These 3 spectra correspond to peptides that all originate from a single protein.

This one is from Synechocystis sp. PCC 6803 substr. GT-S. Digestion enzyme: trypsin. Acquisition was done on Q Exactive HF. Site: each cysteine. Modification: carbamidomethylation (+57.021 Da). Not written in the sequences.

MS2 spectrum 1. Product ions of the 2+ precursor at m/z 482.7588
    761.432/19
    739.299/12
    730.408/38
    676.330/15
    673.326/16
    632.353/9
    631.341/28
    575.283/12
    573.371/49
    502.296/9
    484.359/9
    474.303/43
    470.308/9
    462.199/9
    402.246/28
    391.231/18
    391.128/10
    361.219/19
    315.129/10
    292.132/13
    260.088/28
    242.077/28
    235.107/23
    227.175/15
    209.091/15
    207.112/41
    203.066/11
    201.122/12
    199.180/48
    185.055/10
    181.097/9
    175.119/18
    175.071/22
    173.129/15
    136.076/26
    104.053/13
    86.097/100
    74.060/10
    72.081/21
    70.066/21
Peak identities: 207.112 -> a2 | 730.408 -> y6 | 631.341 -> y5 | 136.076 -> immonium Y | 235.107 -> b2 | 72.081 -> immonium V | 175.119 -> y1 | 502.296 -> y4
Peptide: AYVEEVVR
ID confidence: 99%

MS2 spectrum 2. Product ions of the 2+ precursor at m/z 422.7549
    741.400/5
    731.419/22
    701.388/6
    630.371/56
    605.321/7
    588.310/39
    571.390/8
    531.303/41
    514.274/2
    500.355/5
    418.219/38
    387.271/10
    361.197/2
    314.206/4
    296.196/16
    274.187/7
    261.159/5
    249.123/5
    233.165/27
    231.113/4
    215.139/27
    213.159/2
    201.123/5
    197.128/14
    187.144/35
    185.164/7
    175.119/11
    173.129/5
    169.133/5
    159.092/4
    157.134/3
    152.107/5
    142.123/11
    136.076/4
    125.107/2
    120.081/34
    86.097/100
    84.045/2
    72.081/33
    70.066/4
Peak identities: 86.097 -> immonium L/I | 630.371 -> y5 | 531.303 -> y4 | 418.219 -> y3 | 187.144 -> a2 | 72.081 -> immonium V | 215.139 -> b2 | 731.419 -> y6 | 296.196 -> b3-H2O | 197.128 -> b2-H2O | 175.119 -> y1 | 185.164 -> VL-CO internal | 201.123 -> TV internal | 173.129 -> TV-CO internal | 159.092 -> immonium W | 314.206 -> b3 | 514.274 -> y4-NH3 | 213.159 -> VL internal | 361.197 -> y2
Peptide: LTVLGWR
ID confidence: 99%

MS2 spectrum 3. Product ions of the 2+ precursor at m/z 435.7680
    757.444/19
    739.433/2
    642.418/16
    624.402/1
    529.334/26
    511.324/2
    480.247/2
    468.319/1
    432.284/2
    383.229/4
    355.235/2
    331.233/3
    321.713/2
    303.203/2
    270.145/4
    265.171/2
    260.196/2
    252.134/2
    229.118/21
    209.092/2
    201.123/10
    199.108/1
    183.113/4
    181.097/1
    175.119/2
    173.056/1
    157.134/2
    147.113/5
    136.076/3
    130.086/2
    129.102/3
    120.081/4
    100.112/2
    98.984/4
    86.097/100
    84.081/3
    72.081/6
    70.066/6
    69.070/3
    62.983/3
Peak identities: 86.097 -> immonium L/I | 529.334 -> y5 | 229.118 -> b2 | 757.444 -> y7 | 642.418 -> y6 | 201.123 -> a2 | 70.066 -> immonium P | 147.113 -> y1 | 383.229 -> LPTA internal | 270.145 -> PTA internal | 84.081 -> immonium K-NH3 | 331.233 -> y3 | 129.102 -> y1-H2O | 130.086 -> y1-NH3 | 265.171 -> y5++ | 432.284 -> y4 | 260.196 -> y2 | 252.134 -> PTA-H2O internal | 511.324 -> y5-H2O | 321.713 -> y6++ | 739.433 -> y7-H2O | 624.402 -> y6-H2O | 181.097 -> PT-H2O internal | 199.108 -> PT internal
Peptide: IDLPTALK
ID confidence: 99%

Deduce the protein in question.
Ferredoxin-dependent glutamate synthase 2 (gltS, P55038).